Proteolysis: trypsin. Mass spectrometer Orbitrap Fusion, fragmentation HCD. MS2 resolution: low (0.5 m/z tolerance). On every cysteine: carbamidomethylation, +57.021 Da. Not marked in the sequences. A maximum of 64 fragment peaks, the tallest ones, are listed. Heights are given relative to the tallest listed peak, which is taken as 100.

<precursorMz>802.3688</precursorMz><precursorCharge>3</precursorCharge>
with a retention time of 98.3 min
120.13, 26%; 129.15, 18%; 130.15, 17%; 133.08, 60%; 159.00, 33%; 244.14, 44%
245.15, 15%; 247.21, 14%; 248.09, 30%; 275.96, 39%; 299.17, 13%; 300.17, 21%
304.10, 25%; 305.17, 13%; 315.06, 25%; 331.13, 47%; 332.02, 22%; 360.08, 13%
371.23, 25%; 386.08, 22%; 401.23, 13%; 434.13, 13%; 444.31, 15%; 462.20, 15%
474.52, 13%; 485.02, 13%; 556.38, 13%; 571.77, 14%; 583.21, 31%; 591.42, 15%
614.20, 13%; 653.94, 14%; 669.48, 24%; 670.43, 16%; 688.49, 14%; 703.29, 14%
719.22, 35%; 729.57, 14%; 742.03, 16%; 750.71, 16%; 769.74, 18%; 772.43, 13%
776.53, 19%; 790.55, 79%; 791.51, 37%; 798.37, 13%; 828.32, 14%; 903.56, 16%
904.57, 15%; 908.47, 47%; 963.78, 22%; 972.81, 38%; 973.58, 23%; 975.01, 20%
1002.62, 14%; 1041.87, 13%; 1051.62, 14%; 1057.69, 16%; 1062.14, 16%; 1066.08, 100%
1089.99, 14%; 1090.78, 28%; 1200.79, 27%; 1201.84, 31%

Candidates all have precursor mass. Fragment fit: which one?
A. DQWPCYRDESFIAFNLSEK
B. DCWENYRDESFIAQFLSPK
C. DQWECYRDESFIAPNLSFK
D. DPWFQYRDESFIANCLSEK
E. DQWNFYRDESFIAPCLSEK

B, namely DCWENYRDESFIAQFLSPK.

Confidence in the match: confident
Peaks accounted for: y7 at 790.55; y3 at 331.13; y2 at 244.14; b2 at 275.96; y7 iso1 at 791.51; y6 at 719.22; immonium W at 159.00; a2 at 248.09; immonium F at 120.13; y8 at 903.56; y5 at 591.42; y4 at 444.31; b3 at 462.20; a3 at 434.13